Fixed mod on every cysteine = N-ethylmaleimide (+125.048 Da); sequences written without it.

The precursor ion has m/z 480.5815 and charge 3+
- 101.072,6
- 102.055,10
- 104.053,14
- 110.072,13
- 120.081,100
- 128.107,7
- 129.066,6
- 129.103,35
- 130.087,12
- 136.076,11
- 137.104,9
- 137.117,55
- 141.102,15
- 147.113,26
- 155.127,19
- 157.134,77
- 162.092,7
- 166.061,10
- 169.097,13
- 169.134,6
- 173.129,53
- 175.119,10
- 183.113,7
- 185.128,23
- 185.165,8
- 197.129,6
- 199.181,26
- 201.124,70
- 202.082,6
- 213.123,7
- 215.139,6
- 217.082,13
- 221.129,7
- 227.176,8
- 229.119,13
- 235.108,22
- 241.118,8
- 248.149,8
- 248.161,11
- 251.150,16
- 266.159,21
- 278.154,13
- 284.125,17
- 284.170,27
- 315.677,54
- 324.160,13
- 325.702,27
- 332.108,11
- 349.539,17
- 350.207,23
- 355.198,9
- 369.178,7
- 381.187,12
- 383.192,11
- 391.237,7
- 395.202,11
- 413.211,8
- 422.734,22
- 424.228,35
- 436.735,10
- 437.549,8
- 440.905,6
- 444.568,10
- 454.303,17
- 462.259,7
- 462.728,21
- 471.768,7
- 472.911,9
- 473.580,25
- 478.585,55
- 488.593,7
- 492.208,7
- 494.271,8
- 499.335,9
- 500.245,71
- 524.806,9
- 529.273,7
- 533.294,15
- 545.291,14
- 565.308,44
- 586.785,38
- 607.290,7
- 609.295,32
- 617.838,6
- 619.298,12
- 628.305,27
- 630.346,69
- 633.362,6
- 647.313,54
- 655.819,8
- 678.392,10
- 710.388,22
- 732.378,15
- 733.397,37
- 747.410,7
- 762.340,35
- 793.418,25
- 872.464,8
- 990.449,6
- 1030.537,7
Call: AIK[+8.0142]EDLDFSEEK[+8.0142]
Estimated confidence: near certain
Precursor error: +4.5 ppm; Intensity explained: 35%; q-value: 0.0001; Source protein: Kinesin light chain (Klc, P46824); Protein positions: 493-504; Taxon: Drosophila melanogaster; Neutral mass: 1438.723 Da
Marked peaks: imm. E = 102.055, imm. F = 120.081, y1-H2O = 137.117, y1 = 155.127, a2 = 157.134, b2 = 185.128, y2-H2O = 266.159, y2 = 284.170, y5++ = 324.160, K[+8.0142]ED internal = 381.187, y3-H2O = 395.202, y3 = 413.211, IK[+8.0142]ED internal = 494.271, y4 = 500.245, b5 = 565.308, y10-H2O++ = 619.298, y10++ = 628.305, y5 = 647.313, b6 = 678.392, y6 = 762.340, b7 = 793.418, y8 = 990.449

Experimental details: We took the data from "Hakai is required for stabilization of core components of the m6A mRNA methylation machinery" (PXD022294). Taxon: Drosophila melanogaster. Protease: trypsin. MS2 spectra: HCD, acquired on Q Exactive Plus.